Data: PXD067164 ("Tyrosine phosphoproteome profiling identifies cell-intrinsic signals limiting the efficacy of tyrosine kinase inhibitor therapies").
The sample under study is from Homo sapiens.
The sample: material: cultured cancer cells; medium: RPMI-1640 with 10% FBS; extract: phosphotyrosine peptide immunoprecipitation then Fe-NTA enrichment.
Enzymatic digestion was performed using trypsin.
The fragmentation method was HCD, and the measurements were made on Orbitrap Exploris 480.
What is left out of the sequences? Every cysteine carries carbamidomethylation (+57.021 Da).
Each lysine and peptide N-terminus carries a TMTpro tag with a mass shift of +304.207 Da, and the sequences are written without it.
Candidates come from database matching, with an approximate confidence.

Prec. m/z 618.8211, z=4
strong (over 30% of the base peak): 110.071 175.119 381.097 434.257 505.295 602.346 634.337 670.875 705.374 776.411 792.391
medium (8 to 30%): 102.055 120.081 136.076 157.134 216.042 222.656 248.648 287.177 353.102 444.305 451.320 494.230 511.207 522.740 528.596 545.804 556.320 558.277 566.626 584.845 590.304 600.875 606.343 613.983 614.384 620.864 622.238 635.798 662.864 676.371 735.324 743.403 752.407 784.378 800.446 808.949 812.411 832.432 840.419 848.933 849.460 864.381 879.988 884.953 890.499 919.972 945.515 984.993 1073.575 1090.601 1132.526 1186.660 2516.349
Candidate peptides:
* EAEAAIY[+79.9663]HLQLFEELRR (prob. 99%)
Mods: phosphorylation on Y7 | Calculated monoisotopic mass: 2471.2535 Da | Precursor mass error: +0.7 ppm | Explained intensity: 74% | Backbone bonds with an ion: 13 of 16 | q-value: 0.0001 | Neutral mass: 2471.255 Da | Order not fixed by the main ion series: Q10-L11, F12-E13, L15-R16
Ions assigned: b3 634.337, b4 705.374, b5 776.411, y10++ 670.875, b2 505.295, Imm-H 110.071, y1 175.119, y11++ 792.391, y9++ 602.346, b1 434.257, internal Y[+79.9663]H 381.097, Imm-E 102.055, Imm-Y 136.076, Imm-F 120.081, a3 606.343, y8++ 545.804, y3++ 222.656, y7-NH3 945.515, y6-NH3 832.432, y8-NH3 1073.575, y11+++ 528.596, Imm-Y(ph) 216.042, internal Y[+79.9663]H-CO 353.102, y8 1090.601, y14++ 919.972, y12++ 848.933, internal Y[+79.9663]HLQ 622.238, y3 444.305, y12-NH3++ 840.419, y6 849.460, b7 1132.526, b11++ 812.411, y4-NH3 556.320, y4++ 287.177, y9-NH3 1186.660